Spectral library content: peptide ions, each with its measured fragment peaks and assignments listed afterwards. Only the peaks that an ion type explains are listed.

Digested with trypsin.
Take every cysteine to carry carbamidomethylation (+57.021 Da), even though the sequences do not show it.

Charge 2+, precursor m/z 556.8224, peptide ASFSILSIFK
159.0829 = 28.4 = b2
276.1753 = 36.9 = y2-H2O
288.1439 = 31.5 = b3-H2O
294.1882 = 100.0 = y2
314.2093 = 42.9 = internal SIL
375.1707 = 23.5 = b4-H2O
401.2381 = 25.2 = internal SILS
407.2697 = 31.4 = y3
494.3002 = 64.8 = y4
607.3779 = 43.1 = y5
720.4500 = 51.0 = y6
807.5039 = 39.2 = y7
Match confidence: almost certain, 99%